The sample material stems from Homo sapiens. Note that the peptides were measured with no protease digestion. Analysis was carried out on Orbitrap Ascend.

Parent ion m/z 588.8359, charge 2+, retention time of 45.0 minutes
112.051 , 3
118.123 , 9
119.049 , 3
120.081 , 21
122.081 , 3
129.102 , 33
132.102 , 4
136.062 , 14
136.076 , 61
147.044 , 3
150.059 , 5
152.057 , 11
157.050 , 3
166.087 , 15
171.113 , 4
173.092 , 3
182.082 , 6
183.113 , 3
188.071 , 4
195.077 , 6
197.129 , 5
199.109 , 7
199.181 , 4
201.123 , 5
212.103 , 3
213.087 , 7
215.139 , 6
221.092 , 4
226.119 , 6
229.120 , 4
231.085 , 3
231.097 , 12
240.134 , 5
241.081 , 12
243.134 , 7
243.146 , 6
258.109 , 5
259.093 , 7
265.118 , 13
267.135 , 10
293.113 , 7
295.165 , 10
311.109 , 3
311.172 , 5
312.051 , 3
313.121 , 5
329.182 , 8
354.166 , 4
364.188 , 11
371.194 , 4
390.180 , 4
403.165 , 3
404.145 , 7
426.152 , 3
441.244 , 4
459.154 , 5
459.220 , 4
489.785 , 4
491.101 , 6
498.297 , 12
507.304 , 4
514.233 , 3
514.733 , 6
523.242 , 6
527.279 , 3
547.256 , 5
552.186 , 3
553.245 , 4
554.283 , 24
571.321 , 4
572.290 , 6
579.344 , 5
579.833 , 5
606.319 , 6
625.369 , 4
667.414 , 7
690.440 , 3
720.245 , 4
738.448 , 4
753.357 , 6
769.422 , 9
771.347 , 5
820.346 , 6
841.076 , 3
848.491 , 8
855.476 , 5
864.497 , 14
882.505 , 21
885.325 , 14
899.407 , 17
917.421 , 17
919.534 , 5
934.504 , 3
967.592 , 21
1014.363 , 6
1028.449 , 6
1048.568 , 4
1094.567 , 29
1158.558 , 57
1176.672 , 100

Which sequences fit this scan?
KEAPTNKLLY
Certainty: 0.99

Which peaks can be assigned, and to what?
136.076,Y immonium
182.082,y1
240.134,b2-H2O
295.165,y2
311.172,b3-H2O
329.182,b3
489.785,b9-NH3++
498.297,b9++
527.279,b5
579.833,precursor-H2O++
769.422,b7
848.491,y7
864.497,b8-H2O
882.505,b8
919.534,y8
1048.568,y9